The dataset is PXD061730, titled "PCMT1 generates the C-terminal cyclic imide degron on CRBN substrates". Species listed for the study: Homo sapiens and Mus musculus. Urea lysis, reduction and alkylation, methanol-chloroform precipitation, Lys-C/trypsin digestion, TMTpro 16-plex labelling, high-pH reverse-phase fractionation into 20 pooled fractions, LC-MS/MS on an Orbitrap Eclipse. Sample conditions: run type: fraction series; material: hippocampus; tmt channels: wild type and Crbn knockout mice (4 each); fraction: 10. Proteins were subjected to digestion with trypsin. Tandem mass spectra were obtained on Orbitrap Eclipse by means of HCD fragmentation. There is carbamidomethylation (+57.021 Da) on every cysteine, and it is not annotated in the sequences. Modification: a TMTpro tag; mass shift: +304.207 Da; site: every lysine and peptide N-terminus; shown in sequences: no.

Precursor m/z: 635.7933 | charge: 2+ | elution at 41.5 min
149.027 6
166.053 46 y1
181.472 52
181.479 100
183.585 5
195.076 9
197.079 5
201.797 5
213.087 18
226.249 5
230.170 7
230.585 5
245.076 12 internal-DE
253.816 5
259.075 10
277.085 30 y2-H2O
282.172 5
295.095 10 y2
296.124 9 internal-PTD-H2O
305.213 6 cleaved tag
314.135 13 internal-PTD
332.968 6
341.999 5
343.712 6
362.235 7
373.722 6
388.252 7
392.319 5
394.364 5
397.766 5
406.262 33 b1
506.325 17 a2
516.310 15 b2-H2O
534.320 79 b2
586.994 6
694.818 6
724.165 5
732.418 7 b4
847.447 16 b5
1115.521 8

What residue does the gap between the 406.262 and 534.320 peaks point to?
They sit 128.058 apart, and that matches glutamine (Q) (residue mass 128.059).

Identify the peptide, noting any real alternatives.
TQPTDEEM[Oxidation] (0.99)

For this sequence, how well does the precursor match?
theoretical_mz=635.7932; error=+0.1 ppm.